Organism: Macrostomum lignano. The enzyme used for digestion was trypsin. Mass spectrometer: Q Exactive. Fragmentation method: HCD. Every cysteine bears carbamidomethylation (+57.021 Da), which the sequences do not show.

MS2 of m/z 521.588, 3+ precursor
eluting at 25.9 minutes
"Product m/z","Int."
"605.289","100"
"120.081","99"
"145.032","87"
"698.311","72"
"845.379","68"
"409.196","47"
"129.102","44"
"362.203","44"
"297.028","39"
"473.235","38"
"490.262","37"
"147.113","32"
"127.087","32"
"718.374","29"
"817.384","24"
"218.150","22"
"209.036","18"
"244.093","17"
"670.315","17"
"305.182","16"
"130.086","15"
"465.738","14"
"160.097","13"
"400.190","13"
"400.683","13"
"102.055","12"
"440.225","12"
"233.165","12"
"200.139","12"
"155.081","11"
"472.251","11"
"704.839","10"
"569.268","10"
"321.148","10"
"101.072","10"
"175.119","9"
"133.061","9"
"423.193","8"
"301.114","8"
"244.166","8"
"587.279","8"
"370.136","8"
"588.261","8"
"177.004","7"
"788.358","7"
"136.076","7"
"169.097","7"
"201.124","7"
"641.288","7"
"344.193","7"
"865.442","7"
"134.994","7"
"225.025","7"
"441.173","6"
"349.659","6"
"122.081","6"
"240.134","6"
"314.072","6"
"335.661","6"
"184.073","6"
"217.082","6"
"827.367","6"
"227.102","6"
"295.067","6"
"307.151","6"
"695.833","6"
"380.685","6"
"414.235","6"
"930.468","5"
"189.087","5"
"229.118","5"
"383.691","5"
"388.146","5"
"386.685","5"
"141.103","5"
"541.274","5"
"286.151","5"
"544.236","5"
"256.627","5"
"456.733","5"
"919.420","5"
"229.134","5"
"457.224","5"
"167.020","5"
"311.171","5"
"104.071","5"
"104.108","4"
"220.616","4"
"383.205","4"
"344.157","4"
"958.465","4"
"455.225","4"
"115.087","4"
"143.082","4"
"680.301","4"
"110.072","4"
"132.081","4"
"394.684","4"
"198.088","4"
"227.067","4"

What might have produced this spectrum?
GPEREEFIDQGSAK
Confidence in the match: 0.99

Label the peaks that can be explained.
immonium Q at 101.072, immonium E at 102.055, immonium F at 120.081, a2 at 127.087, y1-H2O at 129.102, y1-NH3 at 130.086, y1 at 147.113, b2 at 155.081, y2-H2O at 200.139, y2-NH3 at 201.124, y2 at 218.150, b4++ at 220.616, int PE at 227.102, int ID at 229.118, int DQ at 244.093, int ER at 286.151, int DQG at 301.114, y3 at 305.182, int QGSA at 344.157, y4-H2O at 344.193, b6++ at 349.659, y4 at 362.203, int PER at 383.205, int DQGS at 388.146, b7++ at 423.193, b4 at 440.225, y5-H2O at 472.251, y5-NH3 at 473.235, y5 at 490.262, a5 at 541.274, int EREE at 544.236, b5 at 569.268, y6-H2O at 587.279, y6-NH3 at 588.261, y6 at 605.289, int PEREE at 641.288, a6 at 670.315, b6-H2O at 680.301, y12-H2O++ at 695.833, b6 at 698.311, y12++ at 704.839, y7 at 718.374, int PEREEF at 788.358, a7 at 817.384, b7-H2O at 827.367, b7 at 845.379, y8 at 865.442, a8 at 930.468, b8 at 958.465

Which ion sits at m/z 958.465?
m/z 958.465 = b8; the first 8 residues (GPEREEFI), charge 1+.

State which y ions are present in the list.
y1, y2, y3, y4, y5, y6, y7, y8 and y12.

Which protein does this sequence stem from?
ATP synthase subunit b (A0A1I8IAH4), residues 187 to 200; the same sequence is also encoded elsewhere (other genes: 3).

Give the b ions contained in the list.
b2, b4, b5, b6, b7 and b8.